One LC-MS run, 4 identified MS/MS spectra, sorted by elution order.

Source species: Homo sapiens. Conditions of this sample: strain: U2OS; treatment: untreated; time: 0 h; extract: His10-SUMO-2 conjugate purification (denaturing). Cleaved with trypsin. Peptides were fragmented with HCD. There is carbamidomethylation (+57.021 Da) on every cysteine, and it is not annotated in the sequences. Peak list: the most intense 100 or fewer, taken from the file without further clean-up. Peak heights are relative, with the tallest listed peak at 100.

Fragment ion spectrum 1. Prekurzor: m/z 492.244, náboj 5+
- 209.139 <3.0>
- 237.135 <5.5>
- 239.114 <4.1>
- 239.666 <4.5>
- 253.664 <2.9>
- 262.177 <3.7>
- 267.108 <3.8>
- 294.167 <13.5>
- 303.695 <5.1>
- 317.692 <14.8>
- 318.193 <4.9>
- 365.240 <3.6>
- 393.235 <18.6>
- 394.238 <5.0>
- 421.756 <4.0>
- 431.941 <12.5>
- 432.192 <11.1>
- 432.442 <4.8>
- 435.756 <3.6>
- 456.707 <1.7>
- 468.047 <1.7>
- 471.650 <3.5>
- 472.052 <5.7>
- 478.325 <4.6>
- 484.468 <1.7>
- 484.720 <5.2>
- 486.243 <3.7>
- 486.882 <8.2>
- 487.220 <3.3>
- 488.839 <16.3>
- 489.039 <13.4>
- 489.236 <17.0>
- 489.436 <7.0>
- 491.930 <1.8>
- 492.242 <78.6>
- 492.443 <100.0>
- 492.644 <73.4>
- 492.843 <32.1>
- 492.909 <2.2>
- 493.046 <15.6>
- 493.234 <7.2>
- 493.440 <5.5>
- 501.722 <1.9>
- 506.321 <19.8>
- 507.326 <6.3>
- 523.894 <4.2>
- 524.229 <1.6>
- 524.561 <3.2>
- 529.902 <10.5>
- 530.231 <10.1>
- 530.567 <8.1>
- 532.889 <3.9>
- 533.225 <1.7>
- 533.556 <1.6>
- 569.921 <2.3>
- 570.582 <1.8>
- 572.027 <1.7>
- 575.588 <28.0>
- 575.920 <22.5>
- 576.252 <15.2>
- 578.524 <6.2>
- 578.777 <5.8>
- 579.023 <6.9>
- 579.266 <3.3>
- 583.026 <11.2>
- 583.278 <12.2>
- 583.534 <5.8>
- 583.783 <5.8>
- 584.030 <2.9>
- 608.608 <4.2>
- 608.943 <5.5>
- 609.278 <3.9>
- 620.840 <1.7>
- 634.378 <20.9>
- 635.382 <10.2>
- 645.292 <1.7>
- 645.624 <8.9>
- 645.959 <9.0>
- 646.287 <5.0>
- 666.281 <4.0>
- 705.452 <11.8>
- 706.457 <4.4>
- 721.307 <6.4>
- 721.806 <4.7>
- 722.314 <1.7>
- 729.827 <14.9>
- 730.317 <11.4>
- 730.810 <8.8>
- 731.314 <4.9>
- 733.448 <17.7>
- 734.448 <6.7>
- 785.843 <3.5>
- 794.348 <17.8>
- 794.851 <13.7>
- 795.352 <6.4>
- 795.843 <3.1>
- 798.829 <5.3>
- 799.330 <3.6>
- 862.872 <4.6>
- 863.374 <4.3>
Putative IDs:
1. RHVLQVHEGGGERHRCGQCGK, 0.99
PTMs: only the fixed ones; Bonds covered: 8 of 20
Ions assigned: 209.139 is HV-CO internal | 237.135 is HV internal | 239.114 is HE-CO internal | 253.664 is b4 2+ | 267.108 is HE internal | 294.167 is b2 | 317.692 is b5 2+ | 318.193 is b5 2+ M+1 | 365.240 is a3 | 393.235 is b3 | 394.238 is b3 M+1 | 435.756 is b7 2+ | 478.325 is a4 | 486.882 is y13 3+ | 487.220 is y13 3+ M+1 | 488.839 is precursor-NH3 5+ | 489.039 is precursor-NH3 5+ M+1 | 489.236 is precursor-NH3 5+ M+2 | 489.436 is precursor-NH3 5+ M+3 | 492.242 is precursor 5+ | 492.443 is precursor 5+ M+1 | 492.644 is precursor 5+ M+2 | 492.843 is precursor 5+ M+3 | 501.722 is y8 2+ | 506.321 is b4 | 507.326 is b4 M+1 | 529.902 is y14 3+ | 575.588 is y15 3+ | 575.920 is y15 3+ M+1 | 576.252 is y15 3+ M+2 | 608.608 is y16 3+ | 608.943 is y16 3+ M+1 | 609.278 is y16 3+ M+2 | 634.378 is b5 | 635.382 is b5 M+1 | 705.452 is a6 | 706.457 is a6 M+1 | 721.307 is y13-NH3 2+ | 721.806 is y13-NH3 2+ M+1 | 722.314 is y13-NH3 2+ M+2 | 729.827 is y13 2+ | 733.448 is b6 | 734.448 is b6 M+1 | 785.843 is y14-NH3 2+ | 794.348 is y14 2+ | 794.851 is y14 2+ M+1 | 795.352 is y14 2+ M+2 | 862.872 is y15 2+ | 863.374 is y15 2+ M+1

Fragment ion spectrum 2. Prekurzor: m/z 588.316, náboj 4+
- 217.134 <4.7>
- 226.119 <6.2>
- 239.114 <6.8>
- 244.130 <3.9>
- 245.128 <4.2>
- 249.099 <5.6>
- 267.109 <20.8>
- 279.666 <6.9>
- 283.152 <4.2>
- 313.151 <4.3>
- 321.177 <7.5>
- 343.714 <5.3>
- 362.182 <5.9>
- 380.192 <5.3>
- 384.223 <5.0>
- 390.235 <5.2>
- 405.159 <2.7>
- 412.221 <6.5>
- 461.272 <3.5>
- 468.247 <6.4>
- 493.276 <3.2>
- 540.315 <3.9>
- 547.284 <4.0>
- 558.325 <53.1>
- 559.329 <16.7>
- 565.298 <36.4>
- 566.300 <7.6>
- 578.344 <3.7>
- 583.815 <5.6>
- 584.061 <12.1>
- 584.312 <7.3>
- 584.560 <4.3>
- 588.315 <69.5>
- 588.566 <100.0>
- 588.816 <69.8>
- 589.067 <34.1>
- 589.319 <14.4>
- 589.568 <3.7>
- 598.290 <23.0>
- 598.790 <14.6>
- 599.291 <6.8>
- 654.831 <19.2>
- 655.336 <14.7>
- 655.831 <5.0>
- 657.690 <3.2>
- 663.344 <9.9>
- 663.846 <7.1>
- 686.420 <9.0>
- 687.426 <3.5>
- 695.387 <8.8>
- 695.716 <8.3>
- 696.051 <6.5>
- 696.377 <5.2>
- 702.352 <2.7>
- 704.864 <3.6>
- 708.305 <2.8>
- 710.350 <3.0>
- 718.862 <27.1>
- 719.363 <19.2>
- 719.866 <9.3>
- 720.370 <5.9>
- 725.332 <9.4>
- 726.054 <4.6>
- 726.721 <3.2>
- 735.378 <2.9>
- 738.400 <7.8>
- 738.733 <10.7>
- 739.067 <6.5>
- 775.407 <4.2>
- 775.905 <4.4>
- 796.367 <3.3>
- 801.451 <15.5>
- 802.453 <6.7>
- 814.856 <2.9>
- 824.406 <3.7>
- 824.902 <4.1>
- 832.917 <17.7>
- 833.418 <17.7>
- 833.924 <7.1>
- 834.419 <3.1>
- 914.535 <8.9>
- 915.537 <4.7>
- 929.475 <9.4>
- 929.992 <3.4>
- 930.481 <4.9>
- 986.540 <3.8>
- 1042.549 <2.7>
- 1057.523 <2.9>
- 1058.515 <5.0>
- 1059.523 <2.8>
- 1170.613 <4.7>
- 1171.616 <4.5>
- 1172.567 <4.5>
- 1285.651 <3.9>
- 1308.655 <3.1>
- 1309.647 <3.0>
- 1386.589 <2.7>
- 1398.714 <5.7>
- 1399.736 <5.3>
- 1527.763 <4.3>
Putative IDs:
1. HELLNSTREDLQLDKPASGVK, 0.99
PTMs: none; Bonds covered: 15 of 20
Ions assigned: 239.114 is a2 | 244.130 is DK internal | 249.099 is b2-H2O | 267.109 is b2 | 279.666 is y6 2+ | 313.151 is PASG internal | 343.714 is y7 2+ | 362.182 is b3-H2O | 380.192 is b3 | 384.223 is KPAS internal | 390.235 is y4 | 412.221 is DKPA internal | 461.272 is y5 | 493.276 is b4 | 540.315 is y6-H2O | 558.325 is y6 | 559.329 is y6 M+1 | 578.344 is y11 2+ | 583.815 is precursor-H2O 4+ | 584.061 is precursor-NH3 4+ | 584.312 is precursor-NH3 4+ M+1 | 584.560 is precursor-NH3 4+ M+2 | 588.315 is precursor 4+ | 588.566 is precursor 4+ M+1 | 588.816 is precursor 4+ M+2 | 589.067 is precursor 4+ M+3 | 598.290 is b10 2+ | 598.790 is b10 2+ M+1 | 599.291 is b10 2+ M+2 | 654.831 is b11 2+ | 655.336 is b11 2+ M+1 | 657.690 is y18 3+ | 686.420 is y7 | 687.426 is y7 M+1 | 695.387 is y19 3+ | 695.716 is y19 3+ M+1 | 696.051 is y19 3+ M+2 | 702.352 is b19 3+ | 710.350 is b12-NH3 2+ | 718.862 is b12 2+ | 719.363 is b12 2+ M+1 | 719.866 is b12 2+ M+2 | 720.370 is b12 2+ M+3 | 735.378 is b20 3+ | 738.400 is y20 3+ | 738.733 is y20 3+ M+1 | 739.067 is y20 3+ M+2 | 775.407 is b13 2+ | 775.905 is b13 2+ M+1 | 801.451 is y8 | 802.453 is y8 M+1 | 824.406 is b14-NH3 2+ | 824.902 is b14-NH3 2+ M+1 | 832.917 is b14 2+ | 833.418 is b14 2+ M+1 | 833.924 is b14 2+ M+2 | 834.419 is b14 2+ M+3 | 914.535 is y9 | 915.537 is y9 M+1 | 929.475 is y17 2+ | 1308.655 is b11 | 1309.647 is b11 M+1 | 1399.736 is y13

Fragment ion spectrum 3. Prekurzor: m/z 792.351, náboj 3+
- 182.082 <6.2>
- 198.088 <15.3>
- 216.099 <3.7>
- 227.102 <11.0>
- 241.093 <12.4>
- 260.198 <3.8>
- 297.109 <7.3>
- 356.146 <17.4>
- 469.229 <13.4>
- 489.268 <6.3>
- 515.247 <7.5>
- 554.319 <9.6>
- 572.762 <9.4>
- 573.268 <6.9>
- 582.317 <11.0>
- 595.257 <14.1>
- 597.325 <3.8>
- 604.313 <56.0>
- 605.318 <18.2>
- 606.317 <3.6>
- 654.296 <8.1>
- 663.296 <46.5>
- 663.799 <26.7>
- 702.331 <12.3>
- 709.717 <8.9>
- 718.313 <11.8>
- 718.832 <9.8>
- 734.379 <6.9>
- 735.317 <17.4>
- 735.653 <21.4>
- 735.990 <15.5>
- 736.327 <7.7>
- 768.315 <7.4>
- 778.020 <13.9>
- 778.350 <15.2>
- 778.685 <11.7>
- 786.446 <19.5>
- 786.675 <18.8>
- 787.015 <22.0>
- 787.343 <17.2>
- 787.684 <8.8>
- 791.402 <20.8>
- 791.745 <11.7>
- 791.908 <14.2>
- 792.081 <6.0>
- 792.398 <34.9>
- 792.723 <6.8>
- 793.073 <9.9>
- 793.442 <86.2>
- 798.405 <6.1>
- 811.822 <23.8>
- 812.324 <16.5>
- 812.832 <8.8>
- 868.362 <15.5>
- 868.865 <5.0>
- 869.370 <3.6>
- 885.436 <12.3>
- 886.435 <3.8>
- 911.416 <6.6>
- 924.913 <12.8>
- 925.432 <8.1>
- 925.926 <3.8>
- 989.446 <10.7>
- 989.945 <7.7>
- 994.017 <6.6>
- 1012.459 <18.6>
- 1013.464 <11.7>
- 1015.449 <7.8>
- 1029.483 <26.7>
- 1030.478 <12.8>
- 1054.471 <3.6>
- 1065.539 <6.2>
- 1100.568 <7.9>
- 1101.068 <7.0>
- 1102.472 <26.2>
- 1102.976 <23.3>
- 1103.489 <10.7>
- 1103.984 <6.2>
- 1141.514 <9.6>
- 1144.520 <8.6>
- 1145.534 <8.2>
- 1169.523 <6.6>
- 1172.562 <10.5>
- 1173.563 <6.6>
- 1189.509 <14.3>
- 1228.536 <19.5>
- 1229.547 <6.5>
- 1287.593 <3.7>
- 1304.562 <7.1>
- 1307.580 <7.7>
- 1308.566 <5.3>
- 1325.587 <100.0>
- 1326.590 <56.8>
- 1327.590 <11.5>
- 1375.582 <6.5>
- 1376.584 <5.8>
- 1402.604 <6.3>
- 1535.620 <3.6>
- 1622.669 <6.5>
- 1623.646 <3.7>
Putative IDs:
1. [Carbamyl]-KPEELLSCADCGSSGHPSCLK, 0.99
PTMs: carbamylation on the N-terminus; Bonds covered: 14 of 20
Ions assigned: 260.198 is y2 | 356.146 is PEE internal | 469.229 is PEEL internal | 515.247 is y10 2+ | 582.317 is PEELL internal | 595.257 is y11 2+ | 604.313 is y5 | 605.318 is y5 M+1 | 606.317 is y5 M+2 | 768.315 is y14 2+ | 786.675 is precursor-NH3 3+ | 787.015 is precursor-NH3 3+ M+1 | 787.343 is precursor-NH3 3+ M+2 | 787.684 is precursor-NH3 3+ M+3 | 798.405 is y7 | 811.822 is y15 2+ | 812.324 is y15 2+ M+1 | 812.832 is y15 2+ M+2 | 868.362 is y16 2+ | 868.865 is y16 2+ M+1 | 869.370 is y16 2+ M+2 | 885.436 is y8 | 886.435 is y8 M+1 | 924.913 is y17 2+ | 989.446 is y18 2+ | 989.945 is y18 2+ M+1 | 1012.459 is y10-NH3 | 1013.464 is y10-NH3 M+1 | 1029.483 is y10 | 1030.478 is y10 M+1 | 1054.471 is b9-NH3 | 1102.472 is y20 2+ | 1102.976 is y20 2+ M+1 | 1169.523 is b10-NH3 | 1189.509 is y11 | 1304.562 is y12 | 1375.582 is y13 | 1376.584 is y13 M+1 | 1535.620 is y14 | 1622.669 is y15

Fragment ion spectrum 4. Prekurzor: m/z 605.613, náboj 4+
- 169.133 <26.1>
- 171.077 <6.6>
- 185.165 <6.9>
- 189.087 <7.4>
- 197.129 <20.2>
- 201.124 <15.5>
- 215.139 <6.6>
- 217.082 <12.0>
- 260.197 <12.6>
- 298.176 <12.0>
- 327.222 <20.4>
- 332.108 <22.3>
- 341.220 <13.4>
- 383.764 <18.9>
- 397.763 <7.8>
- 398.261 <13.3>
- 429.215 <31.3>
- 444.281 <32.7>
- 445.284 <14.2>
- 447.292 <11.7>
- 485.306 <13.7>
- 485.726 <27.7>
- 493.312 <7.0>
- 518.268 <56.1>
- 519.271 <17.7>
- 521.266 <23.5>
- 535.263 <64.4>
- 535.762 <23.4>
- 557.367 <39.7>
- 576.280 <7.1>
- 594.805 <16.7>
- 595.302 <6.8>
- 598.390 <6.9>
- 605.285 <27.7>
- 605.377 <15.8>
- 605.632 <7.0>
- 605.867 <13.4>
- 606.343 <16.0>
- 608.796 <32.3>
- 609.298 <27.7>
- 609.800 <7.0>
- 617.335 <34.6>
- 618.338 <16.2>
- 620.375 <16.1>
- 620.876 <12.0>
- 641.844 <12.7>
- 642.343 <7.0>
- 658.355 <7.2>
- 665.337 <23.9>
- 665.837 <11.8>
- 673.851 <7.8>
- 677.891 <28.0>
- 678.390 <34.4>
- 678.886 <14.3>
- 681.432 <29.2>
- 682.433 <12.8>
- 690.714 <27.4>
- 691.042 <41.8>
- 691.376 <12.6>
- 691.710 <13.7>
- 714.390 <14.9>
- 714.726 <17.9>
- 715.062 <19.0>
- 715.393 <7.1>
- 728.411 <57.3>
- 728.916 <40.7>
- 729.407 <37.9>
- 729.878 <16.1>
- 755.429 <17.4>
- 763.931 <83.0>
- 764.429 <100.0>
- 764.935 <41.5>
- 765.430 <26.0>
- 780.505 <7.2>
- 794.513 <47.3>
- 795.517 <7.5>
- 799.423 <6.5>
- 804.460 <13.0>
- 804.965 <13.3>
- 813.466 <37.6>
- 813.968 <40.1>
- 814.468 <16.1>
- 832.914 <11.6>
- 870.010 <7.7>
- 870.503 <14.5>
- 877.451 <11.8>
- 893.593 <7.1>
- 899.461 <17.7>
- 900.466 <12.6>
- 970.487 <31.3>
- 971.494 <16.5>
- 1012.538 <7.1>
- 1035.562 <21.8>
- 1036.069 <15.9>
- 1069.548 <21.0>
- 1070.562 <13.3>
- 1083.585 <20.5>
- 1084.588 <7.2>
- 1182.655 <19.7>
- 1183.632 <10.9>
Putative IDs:
1. KKDIPVLVATDVAARGLDIPSIK, 0.99
PTMs: none; Bonds covered: 10 of 22
Ions assigned: 260.197 is y2 | 298.176 is IPS internal | 341.220 is b6 2+ | 397.763 is b7 2+ | 444.281 is y4 | 445.284 is y4 M+1 | 447.292 is b8 2+ | 485.306 is b4 | 557.367 is y5 | 620.375 is y12 2+ | 620.876 is y12 2+ M+1 | 677.891 is y13 2+ | 678.390 is y13 2+ M+1 | 678.886 is y13 2+ M+2 | 681.432 is b6 | 682.433 is b6 M+1 | 728.411 is y14 2+ | 728.916 is y14 2+ M+1 | 755.429 is y15-NH3 2+ | 763.931 is y15 2+ | 764.429 is y15 2+ M+1 | 764.935 is y15 2+ M+2 | 765.430 is y15 2+ M+3 | 794.513 is b7 | 795.517 is b7 M+1 | 804.460 is y16-H2O 2+ | 804.965 is y16-H2O 2+ M+1 | 813.466 is y16 2+ | 813.968 is y16 2+ M+1 | 814.468 is y16 2+ M+2 | 870.010 is y17 2+ | 893.593 is b8